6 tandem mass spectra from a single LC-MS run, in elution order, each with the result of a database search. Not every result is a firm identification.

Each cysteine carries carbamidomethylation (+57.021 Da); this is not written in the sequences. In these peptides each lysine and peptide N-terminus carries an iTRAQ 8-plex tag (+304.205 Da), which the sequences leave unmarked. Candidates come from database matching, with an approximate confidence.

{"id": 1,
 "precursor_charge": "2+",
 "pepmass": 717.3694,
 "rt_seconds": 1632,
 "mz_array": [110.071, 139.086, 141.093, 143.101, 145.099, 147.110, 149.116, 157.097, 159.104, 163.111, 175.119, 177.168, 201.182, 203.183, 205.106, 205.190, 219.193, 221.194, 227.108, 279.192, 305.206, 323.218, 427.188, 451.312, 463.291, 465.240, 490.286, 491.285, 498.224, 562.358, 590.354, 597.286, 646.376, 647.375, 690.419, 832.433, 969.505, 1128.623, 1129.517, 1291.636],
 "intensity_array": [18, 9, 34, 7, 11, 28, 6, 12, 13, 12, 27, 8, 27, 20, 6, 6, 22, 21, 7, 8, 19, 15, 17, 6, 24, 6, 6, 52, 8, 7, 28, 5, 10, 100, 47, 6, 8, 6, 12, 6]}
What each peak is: 175.119 [y1 +R]; 832.433 [y8]; 969.505 [y9 +H]; 465.240 [b1 +C]; 110.071 [imm. H]
ID: CHAFGPGLDR (0.90)
Modified residues: only the fixed ones
Precursor error: +3.8 ppm
Cleavages seen: 3 of 9
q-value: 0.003
Neutral mass: 1432.724 Da

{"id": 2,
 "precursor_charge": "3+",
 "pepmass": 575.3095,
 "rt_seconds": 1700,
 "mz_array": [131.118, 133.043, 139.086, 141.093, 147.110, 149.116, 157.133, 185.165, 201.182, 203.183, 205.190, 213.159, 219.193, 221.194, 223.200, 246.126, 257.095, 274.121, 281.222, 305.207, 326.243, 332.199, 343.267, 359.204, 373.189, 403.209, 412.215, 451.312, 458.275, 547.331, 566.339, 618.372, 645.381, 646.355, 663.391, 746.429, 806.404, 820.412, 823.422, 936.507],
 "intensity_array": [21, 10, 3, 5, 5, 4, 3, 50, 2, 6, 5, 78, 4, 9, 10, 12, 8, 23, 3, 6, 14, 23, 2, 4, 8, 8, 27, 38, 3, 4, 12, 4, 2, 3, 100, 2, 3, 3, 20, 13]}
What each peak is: 359.204 [y3 +PSR]; 458.275 [y4 +V]; 646.355 [y6 +ST]; 820.412 [y8 +SS]; 547.331 [b2 +LE]; 618.372 [b3 +A]; 746.429 [b5 +AG]
ID: LEAAGSASSSTVPSR (0.90)
Modified residues: only the fixed ones
Precursor error: +0.7 ppm
Cleavages seen: 7 of 14
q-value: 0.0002
Neutral mass: 1722.907 Da

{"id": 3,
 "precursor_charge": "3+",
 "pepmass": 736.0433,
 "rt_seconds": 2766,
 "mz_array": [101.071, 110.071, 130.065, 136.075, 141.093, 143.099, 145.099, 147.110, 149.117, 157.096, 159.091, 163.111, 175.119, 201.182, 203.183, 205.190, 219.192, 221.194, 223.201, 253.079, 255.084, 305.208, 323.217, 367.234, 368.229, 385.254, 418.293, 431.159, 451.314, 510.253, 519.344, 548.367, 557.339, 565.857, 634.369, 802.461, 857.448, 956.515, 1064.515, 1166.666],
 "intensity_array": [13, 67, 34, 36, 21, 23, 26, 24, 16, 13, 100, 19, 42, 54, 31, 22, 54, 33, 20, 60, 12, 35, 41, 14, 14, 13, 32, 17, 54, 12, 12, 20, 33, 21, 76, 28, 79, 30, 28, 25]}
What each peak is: 175.119 [y1 +R]; 385.254 [y3 +PL]; 557.339 [y5 +TA]; 857.448 [y9]; 956.515 [y10 +V]; 519.344 [b2 +TL]; 634.369 [b3 +D]; 802.461 [b5 +PA]; 1064.515 [b7 +M[+15.9949]D]; 368.229 [y3-NH3]; 431.159 [int. DPAM[+15.9949]]; 159.091 [imm. W]
ID: TLDPAM[+15.9949]DWVGGADTAPLR (0.99)
Modified residues: oxidation on M6
Precursor error: +1.7 ppm
Cleavages seen: 9 of 17
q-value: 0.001
Neutral mass: 2205.108 Da

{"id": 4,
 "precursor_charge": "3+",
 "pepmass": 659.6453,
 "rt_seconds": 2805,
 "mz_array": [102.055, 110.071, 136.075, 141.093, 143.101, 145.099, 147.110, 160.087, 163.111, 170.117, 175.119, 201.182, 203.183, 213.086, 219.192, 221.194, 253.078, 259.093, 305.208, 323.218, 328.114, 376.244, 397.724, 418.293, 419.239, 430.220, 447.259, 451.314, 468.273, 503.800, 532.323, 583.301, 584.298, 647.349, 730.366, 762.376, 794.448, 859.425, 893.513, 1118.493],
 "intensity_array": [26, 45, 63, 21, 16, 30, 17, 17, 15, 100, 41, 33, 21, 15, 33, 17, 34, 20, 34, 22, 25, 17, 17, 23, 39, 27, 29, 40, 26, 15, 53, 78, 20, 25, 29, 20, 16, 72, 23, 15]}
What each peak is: 175.119 [y1 +R]; 419.239 [y3 +PF]; 532.323 [y4 +L]; 647.349 [y5 +D]; 762.376 [y6 +D]; 430.220 [y7^2+ +P]; 468.273 [b1 +Y]; 583.301 [b2 +D]; 730.366 [b3 +F]; 1118.493 [b7]; 328.114 [int. DPD]; 102.055 [imm. E]; 136.075 [imm. Y]
ID: YDFEGSDPDDLPFR (0.99)
Modified residues: only the fixed ones
Precursor error: +1.7 ppm
Cleavages seen: 9 of 13
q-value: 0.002
Neutral mass: 1975.914 Da

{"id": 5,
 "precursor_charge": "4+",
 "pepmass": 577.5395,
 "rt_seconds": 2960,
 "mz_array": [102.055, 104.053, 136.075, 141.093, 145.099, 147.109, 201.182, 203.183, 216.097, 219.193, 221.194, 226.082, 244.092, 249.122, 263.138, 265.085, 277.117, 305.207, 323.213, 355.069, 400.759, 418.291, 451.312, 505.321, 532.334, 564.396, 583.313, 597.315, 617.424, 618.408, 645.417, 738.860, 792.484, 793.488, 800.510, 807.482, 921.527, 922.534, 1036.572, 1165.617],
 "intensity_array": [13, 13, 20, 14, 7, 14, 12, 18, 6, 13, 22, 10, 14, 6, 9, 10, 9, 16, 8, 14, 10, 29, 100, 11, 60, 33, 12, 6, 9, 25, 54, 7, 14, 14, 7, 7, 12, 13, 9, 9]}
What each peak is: 738.860 [y12^2+]; 597.315 [b2 +YE]; 102.055 [imm. E]; 136.075 [imm. Y]
ID: YEAYFSRPDIDGWEVR (0.60); or anything else (0.40)
Neutral mass: 2306.129 Da

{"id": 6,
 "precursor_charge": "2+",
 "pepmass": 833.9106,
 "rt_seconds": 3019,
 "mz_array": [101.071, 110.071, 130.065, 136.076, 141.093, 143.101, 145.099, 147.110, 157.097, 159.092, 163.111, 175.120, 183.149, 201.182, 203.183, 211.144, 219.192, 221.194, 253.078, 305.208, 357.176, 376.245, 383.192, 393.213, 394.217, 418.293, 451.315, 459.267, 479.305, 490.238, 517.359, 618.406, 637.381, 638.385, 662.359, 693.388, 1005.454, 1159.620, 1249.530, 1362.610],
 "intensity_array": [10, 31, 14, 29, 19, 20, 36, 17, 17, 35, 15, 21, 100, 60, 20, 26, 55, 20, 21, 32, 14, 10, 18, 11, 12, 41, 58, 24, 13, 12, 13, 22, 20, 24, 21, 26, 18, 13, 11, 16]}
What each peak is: 175.120 [y1 +R]; 459.267 [y4 +VNA]; 1005.454 [y8]; 1249.530 [y10 +ED]; 418.293 [b1 +I]; 662.359 [b3 +ED]; 159.092 [imm. W]
ID: IEDWMNDVNAR (0.90)
Modified residues: only the fixed ones
Precursor error: -1.3 ppm
Cleavages seen: 4 of 10
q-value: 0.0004
Neutral mass: 1665.807 Da

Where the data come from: The sample was prepared from Penaeus vannamei. Sample conditions: material: hepatopancreas; treatment: white spot syndrome virus infection; time: 12 h post infection. Enzymatic digestion was performed using trypsin. Instrument: Q Exactive HF.